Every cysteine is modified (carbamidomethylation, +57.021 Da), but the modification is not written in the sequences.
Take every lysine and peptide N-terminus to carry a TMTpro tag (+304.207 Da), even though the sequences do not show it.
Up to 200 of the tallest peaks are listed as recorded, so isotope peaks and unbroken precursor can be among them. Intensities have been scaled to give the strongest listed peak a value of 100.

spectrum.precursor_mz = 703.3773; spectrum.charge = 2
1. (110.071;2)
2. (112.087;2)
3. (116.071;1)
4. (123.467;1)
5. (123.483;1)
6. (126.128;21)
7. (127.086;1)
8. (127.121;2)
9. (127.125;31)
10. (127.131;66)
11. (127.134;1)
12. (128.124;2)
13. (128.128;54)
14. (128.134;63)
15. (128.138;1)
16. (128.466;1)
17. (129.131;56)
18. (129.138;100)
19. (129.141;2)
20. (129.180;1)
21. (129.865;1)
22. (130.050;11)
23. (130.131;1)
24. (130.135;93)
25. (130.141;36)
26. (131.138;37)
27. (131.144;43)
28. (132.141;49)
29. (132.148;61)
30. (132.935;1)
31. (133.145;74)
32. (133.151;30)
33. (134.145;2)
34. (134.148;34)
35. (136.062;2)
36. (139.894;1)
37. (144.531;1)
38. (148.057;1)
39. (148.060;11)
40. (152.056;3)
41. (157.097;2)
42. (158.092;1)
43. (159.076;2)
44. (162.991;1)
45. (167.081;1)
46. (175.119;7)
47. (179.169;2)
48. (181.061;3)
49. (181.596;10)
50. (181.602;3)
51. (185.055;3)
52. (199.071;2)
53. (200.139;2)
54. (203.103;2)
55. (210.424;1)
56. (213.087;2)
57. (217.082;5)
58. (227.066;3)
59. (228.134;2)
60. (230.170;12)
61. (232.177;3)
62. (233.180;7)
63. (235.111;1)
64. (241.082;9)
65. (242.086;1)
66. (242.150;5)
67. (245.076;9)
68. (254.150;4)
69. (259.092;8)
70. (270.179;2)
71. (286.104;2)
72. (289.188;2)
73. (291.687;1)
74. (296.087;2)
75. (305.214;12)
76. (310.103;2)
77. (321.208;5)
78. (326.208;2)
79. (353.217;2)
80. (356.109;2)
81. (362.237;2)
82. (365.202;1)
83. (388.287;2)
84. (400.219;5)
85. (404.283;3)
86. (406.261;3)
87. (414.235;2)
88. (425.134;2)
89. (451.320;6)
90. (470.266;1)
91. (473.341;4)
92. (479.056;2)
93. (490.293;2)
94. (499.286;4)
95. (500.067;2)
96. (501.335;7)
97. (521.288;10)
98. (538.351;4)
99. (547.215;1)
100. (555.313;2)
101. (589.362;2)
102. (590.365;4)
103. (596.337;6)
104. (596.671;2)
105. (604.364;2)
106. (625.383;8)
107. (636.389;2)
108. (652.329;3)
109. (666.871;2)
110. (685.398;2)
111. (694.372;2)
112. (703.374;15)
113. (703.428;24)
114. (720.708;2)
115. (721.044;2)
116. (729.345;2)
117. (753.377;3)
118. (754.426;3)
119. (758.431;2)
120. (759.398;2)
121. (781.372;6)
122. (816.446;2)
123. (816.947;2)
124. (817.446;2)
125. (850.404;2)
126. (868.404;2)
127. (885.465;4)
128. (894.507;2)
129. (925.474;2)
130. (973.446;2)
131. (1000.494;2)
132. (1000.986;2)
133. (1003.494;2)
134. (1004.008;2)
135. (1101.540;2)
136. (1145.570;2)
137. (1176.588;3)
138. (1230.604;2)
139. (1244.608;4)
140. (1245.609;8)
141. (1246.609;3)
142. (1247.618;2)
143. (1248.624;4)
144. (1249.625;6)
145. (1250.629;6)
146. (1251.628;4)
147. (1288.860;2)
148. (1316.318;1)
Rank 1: TDMESSK (confident, 99%)
Formula: C46[13C]14H102N10[15N]4O21S | Calculated mass: 1404.7416 Da | Error: -1.1 ppm | Share of listed intensity explained: 73% | Species: Mus musculus | Observed mass: 1404.740 Da
Peaks accounted for:
- y1 +K, 451.32
- y2 +S, 538.35
- y3 +S, 625.38
- y4 +E, 754.43
- y5 +M, 885.47
- y6 +D, 1000.49
- b1 +T, 406.26
- b2 +D, 521.29
- b3 +M, 652.33
- b4 +E, 781.37
- b5 +S, 868.40
- a4, 753.38
- parent-H2O 2+, 694.37
- parent 2+, 703.37
- tag ion, 305.21
- reporter, 126.13
- reporter, 127.12
- reporter, 127.13
- reporter, 127.13
- reporter, 127.13
- reporter, 128.12
- reporter, 128.13
- reporter, 128.13
- reporter, 128.14
- reporter, 129.13
- reporter, 129.14
- reporter, 129.14
- reporter, 130.13
- reporter, 130.14
- reporter, 130.14
- reporter, 131.14
- reporter, 131.14
- reporter, 132.14
- reporter, 132.15
- reporter, 133.15
- reporter, 133.15
- reporter, 134.15
- reporter, 134.15

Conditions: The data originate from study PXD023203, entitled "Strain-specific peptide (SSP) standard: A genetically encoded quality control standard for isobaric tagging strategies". The analysed material came from Mus musculus. Sample details: material: liver; mixed channels: liver from 8 mouse strains (129S1/SvImJ, A/J, C57BL/6J, CAST/EiJ, NOD/ShiLtJ, NZO/HlLtJ, PWK/PhJ, WSB/EiJ). Digestion: trypsin. Fragmentation by HCD; spectra measured on Orbitrap Eclipse.